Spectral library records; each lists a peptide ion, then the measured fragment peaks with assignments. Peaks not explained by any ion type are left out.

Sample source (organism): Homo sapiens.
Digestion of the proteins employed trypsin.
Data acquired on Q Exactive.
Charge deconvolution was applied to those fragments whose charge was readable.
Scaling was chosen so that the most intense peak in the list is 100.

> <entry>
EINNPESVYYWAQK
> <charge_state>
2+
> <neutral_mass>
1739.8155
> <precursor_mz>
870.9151
# m/z  Int.  Annotation
199.108  21.2  internal-PE-CO
201.099  6.3  internal-NN-CO
212.103  20.8  internal-NP
215.139  79.9  a2
225.123  25.0  b2-H2O
227.102  38.4  internal-PE
228.134  11.0  internal-IN
229.094  26.5  internal-NN
243.133  24.1  b2
257.161  19.0  y2-H2O
258.146  47.1  y2-NH3
275.172  25.5  y2
296.123  39.7  internal-PES-H2O
299.139  13.8  internal-YY-CO
314.135  22.1  internal-PES
327.132  6.2  internal-YY
339.168  33.9  b3-H2O
346.209  58.8  y3
350.151  8.2  internal-YW
357.178  12.1  b3
386.183  6.7  internal-WAQ
413.202  11.3  internal-PESV
453.211  7.3  b4-H2O
532.289  100.0  y4
576.268  5.7  internal-PESVY
584.254  6.4  internal-YYWA
695.351  73.0  y5
858.420  75.2  y6
862.411  5.6  parent-NH3++
957.485  12.4  y7
1044.516  20.5  y8
1173.567  5.4  y9
1270.613  52.8  y10
Posterior probability: 99%